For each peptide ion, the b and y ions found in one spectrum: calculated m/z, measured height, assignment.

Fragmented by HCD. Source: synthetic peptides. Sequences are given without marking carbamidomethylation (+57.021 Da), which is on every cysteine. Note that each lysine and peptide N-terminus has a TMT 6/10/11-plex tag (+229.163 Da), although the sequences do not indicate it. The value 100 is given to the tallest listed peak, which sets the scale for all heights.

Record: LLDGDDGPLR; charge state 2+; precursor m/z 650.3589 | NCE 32
- m=175.119 i=14 y(1)
- m=343.254 i=15 b(1)
- m=385.256 i=2 y(3)
- m=442.277 i=100 y(4)
- m=456.338 i=8 b(2)
- m=557.304 i=32 y(5)
- m=571.365 i=32 b(3)
- m=628.387 i=2 b(4)
- m=729.353 i=25 y(7)
- m=743.414 i=31 b(5)
- m=844.380 i=6 y(8)
- m=858.441 i=62 b(6)
- m=915.462 i=15 b(7)
- m=957.464 i=11 y(9)
- m=1125.599 i=5 b(9)

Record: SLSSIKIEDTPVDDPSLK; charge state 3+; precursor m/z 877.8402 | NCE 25
- m=376.276 i=5 y(1)
- m=550.313 i=5 y(8) 2+
- m=594.392 i=5 b(7) 2+
- m=658.913 i=10 b(8) 2+
- m=673.445 i=62 y(4)
- m=716.427 i=81 b(9) 2+
- m=717.434 i=5 b(5)
- m=766.950 i=24 b(10) 2+
- m=788.472 i=19 y(5)
- m=865.011 i=10 b(12) 2+
- m=922.524 i=38 b(13) 2+
- m=980.038 i=100 b(14) 2+
- m=1099.620 i=14 y(8)
- m=1200.667 i=24 y(9)

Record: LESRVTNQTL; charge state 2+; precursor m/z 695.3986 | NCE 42
- m=132.102 i=30 y(1)
- m=233.150 i=28 y(2)
- m=343.254 i=66 b(1)
- m=407.753 i=5 b(5) 2+
- m=458.277 i=6 b(6) 2+
- m=472.297 i=100 b(2)
- m=515.298 i=36 b(7) 2+
- m=559.329 i=34 b(3)
- m=579.327 i=33 b(8) 2+
- m=629.851 i=19 b(9) 2+
- m=715.430 i=9 b(4)
- m=831.468 i=6 y(7)
- m=915.546 i=8 b(6)
- m=918.500 i=59 y(8)
- m=1029.589 i=16 b(7)
- m=1047.543 i=27 y(9)

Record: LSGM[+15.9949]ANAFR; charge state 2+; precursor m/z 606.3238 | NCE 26
- m=175.119 i=100 y(1)
- m=322.187 i=6 y(2)
- m=343.254 i=88 b(1)
- m=393.224 i=6 y(3)
- m=430.286 i=21 b(2)
- m=487.308 i=8 b(3)
- m=507.267 i=7 y(4)
- m=578.305 i=23 y(5)
- m=634.343 i=18 b(4)
- m=705.380 i=15 b(5)
- m=725.340 i=4 y(6)
- m=782.361 i=14 y(7)
- m=819.423 i=22 b(6)
- m=869.393 i=58 y(8)
- m=890.460 i=42 b(7)
- m=1037.529 i=41 b(8)

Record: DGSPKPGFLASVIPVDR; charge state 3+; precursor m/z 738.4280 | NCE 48
- m=175.119 i=100 y(1)
- m=290.146 i=9 y(2)
- m=345.197 i=35 b(1)
- m=389.214 i=4 y(3)
- m=402.219 i=19 b(2)
- m=472.284 i=40 b(5) 2+
- m=486.267 i=55 y(4)
- m=489.251 i=38 b(3)
- m=549.321 i=18 b(7) 2+
- m=586.303 i=3 b(4)
- m=599.351 i=15 y(5)
- m=622.856 i=30 b(8) 2+
- m=679.398 i=22 b(9) 2+
- m=698.420 i=5 y(6)
- m=714.916 i=16 b(10) 2+
- m=758.432 i=18 b(11) 2+
- m=785.452 i=15 y(7)
- m=856.489 i=11 y(8)
- m=943.561 i=3 b(5)
- m=969.573 i=6 y(9)
- m=1116.641 i=2 y(10)
- m=1173.663 i=5 y(11)
- m=1270.715 i=21 y(12)

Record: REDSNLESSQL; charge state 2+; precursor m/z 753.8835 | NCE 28
- m=260.160 i=11 y(2)
- m=537.275 i=44 b(7) 2+
- m=580.791 i=22 b(8) 2+
- m=624.307 i=22 b(9) 2+
- m=630.341 i=22 b(3)
- m=688.336 i=100 b(10) 2+
- m=1073.542 i=11 b(7)

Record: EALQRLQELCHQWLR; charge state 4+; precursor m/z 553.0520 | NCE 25
- m=175.119 i=27 y(1)
- m=288.203 i=14 y(2)
- m=301.674 i=11 y(4) 2+
- m=359.213 i=5 b(1)
- m=370.204 i=38 y(5) 2+
- m=414.250 i=8 b(5) 2+
- m=430.250 i=5 b(2)
- m=450.219 i=16 y(6) 2+
- m=474.282 i=76 y(3)
- m=506.761 i=30 y(7) 2+
- m=534.822 i=14 b(7) 2+
- m=536.622 i=68 b(11) 3+
- m=543.334 i=8 b(3)
- m=579.309 i=100 b(12) 3+
- m=599.343 i=92 b(8) 2+
- m=602.341 i=92 y(4)
- m=617.665 i=5 y(14) 3+
- m=641.335 i=24 b(13) 3+
- m=655.885 i=54 b(9) 2+
- m=679.030 i=22 b(14) 3+
- m=691.854 i=5 y(10) 2+
- m=735.900 i=92 b(10) 2+
- m=739.400 i=41 y(5)
- m=804.430 i=41 b(11) 2+
- m=899.430 i=11 y(6)

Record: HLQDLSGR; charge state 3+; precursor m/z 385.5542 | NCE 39
- m=175.119 i=17 y(1)
- m=184.118 i=14 b(1) 2+
- m=232.140 i=8 y(2)
- m=240.660 i=2 b(2) 2+
- m=304.690 i=4 b(3) 2+
- m=319.172 i=31 y(3)
- m=362.203 i=5 b(4) 2+
- m=367.229 i=100 b(1)
- m=432.257 i=27 y(4)
- m=480.313 i=13 b(2)
- m=547.283 i=14 y(5)
- m=608.372 i=1 b(3)
- m=675.342 i=3 y(6)
- m=723.399 i=2 b(4)

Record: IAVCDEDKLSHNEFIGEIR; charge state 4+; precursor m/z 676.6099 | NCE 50
- m=175.119 i=54 y(1)
- m=288.203 i=56 y(2)
- m=343.254 i=64 b(1)
- m=372.193 i=3 y(9) 3+
- m=414.291 i=100 b(2)
- m=417.246 i=2 y(3)
- m=474.267 i=19 y(4)
- m=513.360 i=47 b(3)
- m=587.351 i=14 y(5)
- m=673.390 i=8 b(4)
- m=695.376 i=17 b(8) 2+
- m=734.420 i=13 y(6)
- m=751.918 i=4 b(9) 2+
- m=788.417 i=21 b(5)
- m=795.434 i=3 b(10) 2+
- m=863.462 i=6 y(7)
- m=917.460 i=4 b(6)
- m=977.505 i=6 y(8)
- m=1032.487 i=17 b(7)
- m=1201.596 i=1 y(10)

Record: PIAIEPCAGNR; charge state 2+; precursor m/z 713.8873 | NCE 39
- m=175.119 i=52 y(1)
- m=289.162 i=2 y(2)
- m=327.223 i=8 b(1)
- m=346.183 i=9 y(3)
- m=417.220 i=10 y(4)
- m=440.307 i=47 b(2)
- m=511.344 i=79 b(3)
- m=577.251 i=3 y(5)
- m=624.428 i=42 b(4)
- m=674.304 i=100 y(6)
- m=753.471 i=57 b(5)
- m=803.346 i=11 y(7)
- m=916.431 i=16 y(8)
- m=987.468 i=24 y(9)
- m=1010.554 i=4 b(7)
- m=1100.552 i=8 y(10)
- m=1252.656 i=9 b(10)